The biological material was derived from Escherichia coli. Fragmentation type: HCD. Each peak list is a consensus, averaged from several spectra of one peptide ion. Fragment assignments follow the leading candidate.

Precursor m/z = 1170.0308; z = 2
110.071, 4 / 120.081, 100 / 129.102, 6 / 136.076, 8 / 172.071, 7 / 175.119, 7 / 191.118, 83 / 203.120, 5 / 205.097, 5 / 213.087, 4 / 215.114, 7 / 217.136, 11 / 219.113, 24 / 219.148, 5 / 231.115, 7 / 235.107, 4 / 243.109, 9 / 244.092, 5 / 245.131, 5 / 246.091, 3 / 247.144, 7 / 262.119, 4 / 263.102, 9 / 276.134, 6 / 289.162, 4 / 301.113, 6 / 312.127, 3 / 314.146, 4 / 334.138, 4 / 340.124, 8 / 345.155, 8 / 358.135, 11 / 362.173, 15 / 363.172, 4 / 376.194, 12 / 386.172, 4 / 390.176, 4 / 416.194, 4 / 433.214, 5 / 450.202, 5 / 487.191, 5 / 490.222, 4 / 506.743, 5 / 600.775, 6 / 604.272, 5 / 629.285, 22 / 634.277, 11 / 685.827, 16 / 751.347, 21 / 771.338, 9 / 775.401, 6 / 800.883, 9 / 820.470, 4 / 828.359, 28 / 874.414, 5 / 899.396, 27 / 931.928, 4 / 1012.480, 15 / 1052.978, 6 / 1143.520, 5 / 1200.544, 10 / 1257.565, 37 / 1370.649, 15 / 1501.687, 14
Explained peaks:
imm H 110.071
imm F 120.081
int(GGG) 172.071
y1 175.119
a2 191.118
int(FG) 205.097
y2-NH3 215.114
int(ML-CO) 217.136
b2 219.113
int(FV-CO) 219.148
int(DF-CO) 235.107
int(GGGA) 243.109
int(GAD) 244.092
int(ML) 245.131
int(GGM) 246.091
int(FV) 247.144
int(FGG) 262.119
int(DF) 263.102
b3 276.134
y3 289.162
int(GGAD) 301.113
int(ADF) 334.138
int(DFV) 362.173
int(DFV) M+1 363.172
y4 376.194
b5 390.176
int(ADFV) 433.214
y12++ 600.775
y13++ 629.285
y6 634.277
y14++ 685.827
y7 771.338
y8 828.359
y9 899.396
y10 1012.480
y11 1143.520
y12 1200.544
y13 1257.565
y14 1370.649
Likeliest peptide: AFGGGADFVM[+15.9949]LGGMLAGHEESGGR
Certainty: very high
Calculated mass: 2338.0471 Da | Bonds covered: 15 of 23 | Source protein: GMP reductase (guaC, P60560) | Position in protein: 231-254 | Species: Escherichia coli | Residues whose order the peaks leave open: A1-F2, A6-M10